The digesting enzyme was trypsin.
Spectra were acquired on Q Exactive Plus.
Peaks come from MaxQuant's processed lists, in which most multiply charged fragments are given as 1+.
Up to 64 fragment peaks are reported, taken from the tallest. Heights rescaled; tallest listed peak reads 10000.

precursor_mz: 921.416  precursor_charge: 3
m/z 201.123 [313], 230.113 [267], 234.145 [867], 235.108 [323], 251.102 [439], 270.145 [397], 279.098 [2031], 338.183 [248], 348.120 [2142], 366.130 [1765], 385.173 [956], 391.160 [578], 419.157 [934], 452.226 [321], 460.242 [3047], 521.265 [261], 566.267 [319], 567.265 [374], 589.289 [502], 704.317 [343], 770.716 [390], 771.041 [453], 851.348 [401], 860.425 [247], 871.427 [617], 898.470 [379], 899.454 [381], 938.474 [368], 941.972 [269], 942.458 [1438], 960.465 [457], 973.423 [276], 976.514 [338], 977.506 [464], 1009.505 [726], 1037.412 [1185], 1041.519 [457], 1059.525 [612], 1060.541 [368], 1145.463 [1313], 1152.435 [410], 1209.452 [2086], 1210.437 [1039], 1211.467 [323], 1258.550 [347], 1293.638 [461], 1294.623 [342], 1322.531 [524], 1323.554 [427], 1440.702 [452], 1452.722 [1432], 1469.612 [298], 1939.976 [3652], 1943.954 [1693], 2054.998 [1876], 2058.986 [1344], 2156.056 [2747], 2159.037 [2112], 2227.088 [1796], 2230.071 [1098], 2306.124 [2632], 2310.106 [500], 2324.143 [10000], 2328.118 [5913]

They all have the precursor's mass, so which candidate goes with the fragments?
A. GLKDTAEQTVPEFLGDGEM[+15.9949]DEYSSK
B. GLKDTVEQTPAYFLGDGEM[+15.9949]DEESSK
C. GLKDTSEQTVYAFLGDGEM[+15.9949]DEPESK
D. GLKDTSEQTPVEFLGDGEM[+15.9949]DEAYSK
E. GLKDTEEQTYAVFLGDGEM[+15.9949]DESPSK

Candidate C: GLKDTSEQTVYAFLGDGEM[+15.9949]DEPESK. Matching the b and y ions to the spectrum gives 1 for A, 1 for B, 14 for C, 2 for D and 1 for E.

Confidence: 0.99
What each peak is: y2+ = 234.145; y4+ = 460.242; b10-H2O++ = 521.265; y5+ = 589.289; y6+ = 704.317; y7+ = 851.348; b9-H2O+ = 942.458; b9+ = 960.465; y9+ = 1037.412; b10-H2O+ = 1041.519; b10+ = 1059.525; y11-CH4SO+ = 1145.463; y10+ = 1152.435; y11+ = 1209.452; y12-CH4SO+ = 1258.550; b12+ = 1293.638; y12+ = 1322.531; b13+ = 1440.702; y13+ = 1469.612